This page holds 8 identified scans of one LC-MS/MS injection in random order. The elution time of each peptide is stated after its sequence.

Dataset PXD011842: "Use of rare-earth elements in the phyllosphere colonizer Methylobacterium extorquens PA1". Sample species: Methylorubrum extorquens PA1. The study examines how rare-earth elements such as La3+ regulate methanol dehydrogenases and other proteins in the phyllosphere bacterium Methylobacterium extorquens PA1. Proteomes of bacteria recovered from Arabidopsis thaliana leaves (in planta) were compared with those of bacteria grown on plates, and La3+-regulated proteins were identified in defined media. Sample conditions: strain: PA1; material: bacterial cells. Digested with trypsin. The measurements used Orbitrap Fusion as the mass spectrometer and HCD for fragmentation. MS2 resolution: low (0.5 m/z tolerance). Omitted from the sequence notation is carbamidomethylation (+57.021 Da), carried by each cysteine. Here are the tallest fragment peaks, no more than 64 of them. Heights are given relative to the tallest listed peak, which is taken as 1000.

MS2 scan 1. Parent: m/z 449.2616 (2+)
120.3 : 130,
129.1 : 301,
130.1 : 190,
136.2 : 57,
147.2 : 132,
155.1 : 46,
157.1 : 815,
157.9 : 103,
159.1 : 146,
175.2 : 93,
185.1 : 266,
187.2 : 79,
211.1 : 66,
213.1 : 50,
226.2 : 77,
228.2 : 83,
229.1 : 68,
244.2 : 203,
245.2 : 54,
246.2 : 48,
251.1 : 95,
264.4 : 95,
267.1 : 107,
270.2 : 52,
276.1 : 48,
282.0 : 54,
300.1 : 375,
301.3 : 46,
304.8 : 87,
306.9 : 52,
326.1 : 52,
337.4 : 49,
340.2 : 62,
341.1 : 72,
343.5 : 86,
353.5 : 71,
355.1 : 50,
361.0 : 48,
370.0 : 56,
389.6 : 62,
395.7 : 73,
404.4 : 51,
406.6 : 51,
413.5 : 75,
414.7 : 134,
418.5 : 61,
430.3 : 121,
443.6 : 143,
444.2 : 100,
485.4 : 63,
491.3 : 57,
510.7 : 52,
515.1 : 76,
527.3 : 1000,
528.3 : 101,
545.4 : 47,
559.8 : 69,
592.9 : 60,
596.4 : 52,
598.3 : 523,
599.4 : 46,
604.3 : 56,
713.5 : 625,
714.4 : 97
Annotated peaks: y1 175.2, y4 430.3, y5 527.3, y5^2 264.4, y6 598.3, y7 713.5, b2 185.1, b3 300.1, y2-H2O 228.2, a2 or y1-H2O 157.1, y5 M+1 528.3, y6 M+1 599.4, y7 M+1 714.4
First choice: ALDAPALAR (near certain)
tR = 39.0 min

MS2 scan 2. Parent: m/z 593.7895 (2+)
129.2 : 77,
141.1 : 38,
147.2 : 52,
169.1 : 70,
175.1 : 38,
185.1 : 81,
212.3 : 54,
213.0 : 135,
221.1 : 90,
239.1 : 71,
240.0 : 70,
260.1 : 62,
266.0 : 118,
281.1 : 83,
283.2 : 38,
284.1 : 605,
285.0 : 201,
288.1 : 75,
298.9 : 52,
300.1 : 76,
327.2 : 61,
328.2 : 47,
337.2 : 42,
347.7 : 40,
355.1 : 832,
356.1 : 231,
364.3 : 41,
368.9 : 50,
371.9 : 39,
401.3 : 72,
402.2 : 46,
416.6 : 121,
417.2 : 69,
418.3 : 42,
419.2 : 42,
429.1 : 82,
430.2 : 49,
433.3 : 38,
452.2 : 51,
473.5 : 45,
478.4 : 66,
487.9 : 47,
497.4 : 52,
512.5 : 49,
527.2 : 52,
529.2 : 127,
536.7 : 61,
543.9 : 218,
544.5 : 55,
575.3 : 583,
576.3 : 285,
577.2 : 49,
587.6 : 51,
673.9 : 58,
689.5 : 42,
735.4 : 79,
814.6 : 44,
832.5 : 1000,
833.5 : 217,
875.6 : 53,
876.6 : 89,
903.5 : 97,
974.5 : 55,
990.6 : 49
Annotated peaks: y1 175.1, y4 418.3, y7 735.4, y8 832.5, y8^2 416.6, y9 903.5, y10 974.5, b2 213.0, b3 284.1, b4 355.1, b5 452.2, y4-NH3 401.3, y5-H2O 529.2, b3-H2O 266.0, b4-H2O 337.2, a2 185.1, a4 327.2, b4 M+1 356.1, y8 M+1 833.5
First choice: DPAAPTSEAATR (near certain)
tR = 21.0 min

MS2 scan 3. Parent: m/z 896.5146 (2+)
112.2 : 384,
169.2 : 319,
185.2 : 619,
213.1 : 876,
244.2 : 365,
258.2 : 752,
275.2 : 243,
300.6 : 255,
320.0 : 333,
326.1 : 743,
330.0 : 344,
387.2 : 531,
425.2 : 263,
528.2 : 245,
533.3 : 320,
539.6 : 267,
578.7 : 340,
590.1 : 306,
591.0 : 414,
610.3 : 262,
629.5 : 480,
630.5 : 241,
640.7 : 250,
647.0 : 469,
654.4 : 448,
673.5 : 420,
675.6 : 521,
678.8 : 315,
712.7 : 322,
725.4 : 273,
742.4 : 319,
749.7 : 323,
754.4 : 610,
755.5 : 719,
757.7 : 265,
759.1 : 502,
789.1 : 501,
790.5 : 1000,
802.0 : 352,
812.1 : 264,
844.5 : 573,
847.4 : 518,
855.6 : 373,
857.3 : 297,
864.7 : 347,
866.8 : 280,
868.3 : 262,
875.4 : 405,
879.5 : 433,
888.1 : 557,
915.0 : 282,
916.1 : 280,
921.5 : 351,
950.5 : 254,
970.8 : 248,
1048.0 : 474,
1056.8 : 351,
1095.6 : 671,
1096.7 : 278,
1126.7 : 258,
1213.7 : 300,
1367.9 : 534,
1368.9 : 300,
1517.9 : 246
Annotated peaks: y2 275.2, y9 1095.6, y11^2 640.7, y12 1367.9, y14^2 790.5, b2 213.1, b3 326.1, b4 425.2, b9 950.5, b14 1517.9, a2 185.2, y9 M+1 1096.7, y12 M+1 1368.9
First choice: VILVSNAPRPWQGVQK (near certain)
tR = 52.1 min

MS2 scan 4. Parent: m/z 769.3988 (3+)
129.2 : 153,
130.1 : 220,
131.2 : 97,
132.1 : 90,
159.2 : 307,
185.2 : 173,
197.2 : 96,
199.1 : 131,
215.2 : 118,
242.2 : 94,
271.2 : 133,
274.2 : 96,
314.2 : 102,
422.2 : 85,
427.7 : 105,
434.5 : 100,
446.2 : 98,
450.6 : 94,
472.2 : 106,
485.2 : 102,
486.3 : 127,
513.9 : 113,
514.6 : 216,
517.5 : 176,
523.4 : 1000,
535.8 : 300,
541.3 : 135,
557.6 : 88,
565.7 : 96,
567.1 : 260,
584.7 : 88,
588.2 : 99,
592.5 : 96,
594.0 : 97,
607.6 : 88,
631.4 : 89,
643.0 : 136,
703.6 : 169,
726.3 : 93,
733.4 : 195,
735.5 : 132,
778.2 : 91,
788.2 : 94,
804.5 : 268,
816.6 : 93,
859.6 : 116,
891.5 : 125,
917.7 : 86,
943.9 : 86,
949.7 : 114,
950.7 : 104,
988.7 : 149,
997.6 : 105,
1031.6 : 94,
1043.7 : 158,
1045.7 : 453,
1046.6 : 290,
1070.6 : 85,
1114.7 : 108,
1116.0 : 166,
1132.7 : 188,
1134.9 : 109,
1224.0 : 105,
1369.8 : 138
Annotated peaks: y7 733.4, y8 804.5, y9 891.5, y11 1045.7, y11^2 523.4, y12 1132.7, y12^2 567.1, b7 703.6, b8 816.6, b9 917.7, b10 988.7, b11^2 588.2, b12^2 631.4, y12-H2O 1114.7, y5 or b5 517.5, W immonium 159.2, y11 M+1 1046.6
First choice: AFKGLDAITAWSPGSASEALASR (near certain)
tR = 78.4 min

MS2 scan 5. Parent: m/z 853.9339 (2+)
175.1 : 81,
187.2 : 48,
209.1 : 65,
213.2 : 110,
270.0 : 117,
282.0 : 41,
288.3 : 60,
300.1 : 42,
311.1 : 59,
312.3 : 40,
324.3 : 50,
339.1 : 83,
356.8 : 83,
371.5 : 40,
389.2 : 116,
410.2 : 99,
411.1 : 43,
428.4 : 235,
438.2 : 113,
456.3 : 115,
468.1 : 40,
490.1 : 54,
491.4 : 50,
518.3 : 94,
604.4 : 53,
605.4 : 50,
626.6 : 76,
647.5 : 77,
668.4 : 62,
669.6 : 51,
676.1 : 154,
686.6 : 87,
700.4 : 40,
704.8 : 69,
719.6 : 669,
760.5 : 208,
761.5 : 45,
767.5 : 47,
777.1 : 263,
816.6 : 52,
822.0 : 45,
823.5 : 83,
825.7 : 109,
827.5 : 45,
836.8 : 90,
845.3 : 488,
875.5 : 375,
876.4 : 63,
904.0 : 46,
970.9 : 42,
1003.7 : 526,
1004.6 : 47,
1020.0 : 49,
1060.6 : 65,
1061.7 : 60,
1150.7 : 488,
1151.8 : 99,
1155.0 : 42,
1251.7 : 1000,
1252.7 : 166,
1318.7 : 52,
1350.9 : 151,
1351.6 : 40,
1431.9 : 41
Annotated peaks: y1 175.1, y3 389.2, y4 518.3, y5 647.5, y6 760.5, y7 875.5, y8 1003.7, y9 1150.7, y10 1251.7, y10^2 626.6, y11 1350.9, y11^2 676.1, y12^2 719.6, y13^2 777.1, y14^2 825.7, b3 270.0, b5 456.3, b10 1060.6, b12 1318.7, b13 1431.9, b4-H2O 339.1, a5 428.4, b5-H2O or y7^2 438.2, precursor-H2O^2 845.3, y6 M+1 761.5, y7 M+1 876.4, y8 M+1 1004.6, y9 M+1 1151.8, y10 M+1 1252.7
First choice: GPDSVTFKDLEELTR (near certain)
tR = 68.8 min

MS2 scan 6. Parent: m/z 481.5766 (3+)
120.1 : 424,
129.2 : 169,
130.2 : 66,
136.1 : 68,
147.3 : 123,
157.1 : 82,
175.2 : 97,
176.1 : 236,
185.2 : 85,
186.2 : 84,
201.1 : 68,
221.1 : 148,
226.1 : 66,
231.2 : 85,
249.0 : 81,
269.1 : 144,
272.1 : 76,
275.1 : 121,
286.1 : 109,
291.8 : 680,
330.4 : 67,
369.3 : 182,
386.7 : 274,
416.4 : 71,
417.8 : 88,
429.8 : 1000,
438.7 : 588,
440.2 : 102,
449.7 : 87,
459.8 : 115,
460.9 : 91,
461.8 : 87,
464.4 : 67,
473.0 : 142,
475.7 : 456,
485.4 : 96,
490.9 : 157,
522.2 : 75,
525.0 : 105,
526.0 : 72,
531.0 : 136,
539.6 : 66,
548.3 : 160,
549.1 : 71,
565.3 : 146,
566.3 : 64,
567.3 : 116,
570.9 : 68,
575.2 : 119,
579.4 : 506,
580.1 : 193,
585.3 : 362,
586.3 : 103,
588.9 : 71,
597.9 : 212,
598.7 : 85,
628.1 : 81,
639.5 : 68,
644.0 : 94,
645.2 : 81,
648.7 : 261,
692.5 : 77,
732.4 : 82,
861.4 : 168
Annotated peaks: y1 175.2, y2 272.1, y3 369.3, y3^2 185.2, y5^2 291.8, y7^2 429.8, y9^2 531.0, y10^2 579.4, y11^3 438.7, b2 286.1, b5 585.3, b6 732.4, b7 861.4, b8^2 459.8, y1-H2O 157.1, y5-NH3 565.3, b2-NH3 269.1, b5-H2O 567.3, precursor-H2O^3 475.7, F immonium 120.1, y5-NH3 M+1 566.3
First choice: ERPSDFEGRPPR (near certain)
tR = 17.0 min

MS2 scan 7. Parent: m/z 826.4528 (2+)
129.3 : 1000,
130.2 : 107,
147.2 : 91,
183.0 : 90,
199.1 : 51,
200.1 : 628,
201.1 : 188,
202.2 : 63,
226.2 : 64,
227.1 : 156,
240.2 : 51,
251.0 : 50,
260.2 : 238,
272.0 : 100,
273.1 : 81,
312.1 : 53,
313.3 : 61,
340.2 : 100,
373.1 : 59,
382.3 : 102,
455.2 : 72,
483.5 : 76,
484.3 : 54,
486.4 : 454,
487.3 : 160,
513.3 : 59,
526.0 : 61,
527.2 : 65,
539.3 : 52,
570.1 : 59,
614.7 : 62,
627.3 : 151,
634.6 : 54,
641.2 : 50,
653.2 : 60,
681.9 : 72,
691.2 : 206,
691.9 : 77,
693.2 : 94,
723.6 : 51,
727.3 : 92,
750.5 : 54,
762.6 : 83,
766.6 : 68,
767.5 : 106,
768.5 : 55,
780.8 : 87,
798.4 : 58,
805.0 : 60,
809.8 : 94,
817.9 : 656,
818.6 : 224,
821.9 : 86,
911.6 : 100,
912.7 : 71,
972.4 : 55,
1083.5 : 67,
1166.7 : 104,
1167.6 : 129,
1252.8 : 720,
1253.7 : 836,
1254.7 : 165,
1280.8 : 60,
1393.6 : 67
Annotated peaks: y1 147.2, y2 260.2, y4 486.4, y6 727.3, y7 798.4, y8 911.6, y11 1252.8, y11^2 627.3, y12^2 691.2, b3 272.0, b11 1166.7, y1-H2O 129.3, b2-H2O 183.0, b4-H2O 382.3, precursor-H2O^2 817.9, y4 M+1 487.3, y8 M+1 912.7
First choice: EAAKPEDLAQLPEIK (near certain)
tR = 54.8 min

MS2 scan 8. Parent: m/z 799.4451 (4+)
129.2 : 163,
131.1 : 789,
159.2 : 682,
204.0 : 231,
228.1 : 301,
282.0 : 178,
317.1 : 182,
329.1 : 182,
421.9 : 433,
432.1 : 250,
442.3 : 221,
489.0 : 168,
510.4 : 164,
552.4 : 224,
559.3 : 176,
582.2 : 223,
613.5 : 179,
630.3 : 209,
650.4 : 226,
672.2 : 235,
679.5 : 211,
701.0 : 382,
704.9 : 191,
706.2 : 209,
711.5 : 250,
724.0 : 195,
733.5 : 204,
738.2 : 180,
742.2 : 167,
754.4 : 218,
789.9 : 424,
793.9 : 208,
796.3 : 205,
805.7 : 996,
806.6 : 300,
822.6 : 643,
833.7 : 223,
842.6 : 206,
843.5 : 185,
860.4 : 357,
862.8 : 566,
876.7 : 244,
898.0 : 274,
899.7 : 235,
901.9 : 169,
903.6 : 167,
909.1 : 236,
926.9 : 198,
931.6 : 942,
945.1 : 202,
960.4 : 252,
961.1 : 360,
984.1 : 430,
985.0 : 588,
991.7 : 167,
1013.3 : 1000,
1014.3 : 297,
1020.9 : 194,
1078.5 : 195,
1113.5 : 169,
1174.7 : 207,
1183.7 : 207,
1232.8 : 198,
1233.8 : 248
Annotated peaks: y2 204.0, y4 432.1, y6 630.3, y8 842.6, y8^2 421.9, y9 899.7, y16^2 805.7, y18^2 926.9, y24^2 1232.8, y24^3 822.6, y27^3 931.6, y29^3 984.1, b2 159.2, b16^2 793.9, b20^2 1013.3, y1-H2O 129.2, b3-H2O 228.1, a2 131.1, b4 or y3 317.1, y28^3 or b29^3 960.4, y11 or b12-NH3 1113.5
First choice: SASASTIIVGDKNVELPIKTGTIGPDVVDIGK (near certain)
tR = 76.8 min